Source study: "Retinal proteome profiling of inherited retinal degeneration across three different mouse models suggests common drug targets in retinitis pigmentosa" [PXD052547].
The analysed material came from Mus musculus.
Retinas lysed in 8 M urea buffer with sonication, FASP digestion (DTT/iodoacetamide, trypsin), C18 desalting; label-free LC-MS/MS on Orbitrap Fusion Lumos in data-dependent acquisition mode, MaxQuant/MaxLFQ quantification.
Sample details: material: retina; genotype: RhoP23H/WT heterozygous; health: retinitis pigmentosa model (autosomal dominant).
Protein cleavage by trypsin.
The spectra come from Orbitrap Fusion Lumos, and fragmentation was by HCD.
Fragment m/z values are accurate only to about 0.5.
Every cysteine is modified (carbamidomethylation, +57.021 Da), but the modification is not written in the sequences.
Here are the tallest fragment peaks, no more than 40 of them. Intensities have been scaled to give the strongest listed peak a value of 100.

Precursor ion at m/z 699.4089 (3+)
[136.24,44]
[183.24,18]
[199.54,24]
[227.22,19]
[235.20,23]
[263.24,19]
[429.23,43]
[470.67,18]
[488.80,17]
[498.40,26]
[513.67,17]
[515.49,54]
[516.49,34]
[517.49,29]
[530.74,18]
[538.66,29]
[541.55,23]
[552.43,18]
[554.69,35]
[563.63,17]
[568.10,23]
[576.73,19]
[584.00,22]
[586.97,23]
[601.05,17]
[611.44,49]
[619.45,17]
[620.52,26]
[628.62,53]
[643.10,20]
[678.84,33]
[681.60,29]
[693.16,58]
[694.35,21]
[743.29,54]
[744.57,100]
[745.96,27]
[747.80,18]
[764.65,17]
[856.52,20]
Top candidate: KSSAKASLTLLSPASALPTPR
Posterior probability: 0.45
Lower-ranked matches: none in contention
Ions assigned:
  429.23 b13+++
  643.10 b13++
  678.84 b14++
  856.52 b9-H2O+